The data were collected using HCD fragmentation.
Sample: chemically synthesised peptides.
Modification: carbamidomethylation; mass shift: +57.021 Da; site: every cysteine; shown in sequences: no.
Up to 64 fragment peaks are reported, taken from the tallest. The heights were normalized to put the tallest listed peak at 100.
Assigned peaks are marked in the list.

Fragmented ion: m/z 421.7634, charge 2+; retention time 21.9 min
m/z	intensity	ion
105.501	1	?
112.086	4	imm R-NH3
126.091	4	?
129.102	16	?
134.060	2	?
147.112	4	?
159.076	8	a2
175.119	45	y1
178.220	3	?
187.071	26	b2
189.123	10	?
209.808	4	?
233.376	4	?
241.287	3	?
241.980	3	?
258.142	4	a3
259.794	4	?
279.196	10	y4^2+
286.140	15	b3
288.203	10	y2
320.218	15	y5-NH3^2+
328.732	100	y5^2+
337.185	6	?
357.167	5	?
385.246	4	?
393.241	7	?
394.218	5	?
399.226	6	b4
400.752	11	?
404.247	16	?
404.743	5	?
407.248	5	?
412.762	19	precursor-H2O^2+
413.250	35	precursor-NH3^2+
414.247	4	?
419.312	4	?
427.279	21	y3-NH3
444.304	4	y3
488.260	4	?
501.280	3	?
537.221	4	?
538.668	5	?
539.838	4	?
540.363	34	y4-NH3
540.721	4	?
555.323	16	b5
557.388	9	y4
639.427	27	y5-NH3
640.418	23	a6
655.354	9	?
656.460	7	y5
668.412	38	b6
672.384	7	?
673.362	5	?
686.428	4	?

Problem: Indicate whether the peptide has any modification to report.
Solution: None to report.

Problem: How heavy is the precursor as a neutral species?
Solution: 841.512 Da, obtained as 2 × (m/z − 1.00728).

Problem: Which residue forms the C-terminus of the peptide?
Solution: Arginine [R].

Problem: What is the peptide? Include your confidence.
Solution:
1) GEVIRIR, 95%

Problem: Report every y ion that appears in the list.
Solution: y1, y2, y3, y4 and y5.

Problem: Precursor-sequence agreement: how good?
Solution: Since the calculated m/z is 421.7640, the error works out to -1.3 ppm.

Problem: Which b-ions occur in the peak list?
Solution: b2, b3, b4, b5 and b6.